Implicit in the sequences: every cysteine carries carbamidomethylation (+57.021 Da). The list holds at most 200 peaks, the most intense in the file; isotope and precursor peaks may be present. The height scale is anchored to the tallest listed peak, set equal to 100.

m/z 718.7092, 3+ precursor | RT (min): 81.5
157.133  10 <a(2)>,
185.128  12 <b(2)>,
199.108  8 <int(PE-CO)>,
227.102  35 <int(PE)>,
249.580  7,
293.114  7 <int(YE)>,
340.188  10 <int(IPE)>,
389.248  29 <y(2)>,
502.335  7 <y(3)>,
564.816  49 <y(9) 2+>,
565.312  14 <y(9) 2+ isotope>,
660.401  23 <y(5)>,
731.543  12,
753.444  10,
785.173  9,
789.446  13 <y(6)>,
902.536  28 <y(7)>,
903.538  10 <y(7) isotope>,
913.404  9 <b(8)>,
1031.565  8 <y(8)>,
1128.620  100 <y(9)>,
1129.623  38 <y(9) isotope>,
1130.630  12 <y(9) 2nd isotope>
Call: LASFYEMAIPELESAIK(gg)K
Certainty: 98%
Alternatives: none
Molecular formula: C98H156N22O30S; Bonds covered: 9 of 17; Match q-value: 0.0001; Protein: Activating signal cointegrator 1 complex subunit 2 (Ascc2, Q91WR3); Location: 279-296; Precursor neutral mass: 2153.106 Da

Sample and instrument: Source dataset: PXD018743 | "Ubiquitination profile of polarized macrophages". The sample material stems from Mus musculus. Recorded for this sample: material: macrophages; treatment: vehicle (PBS); extract: K-ε-GG ubiquitin remnant peptide enrichment. Digestion was done with trypsin. Measured on Q Exactive (HCD).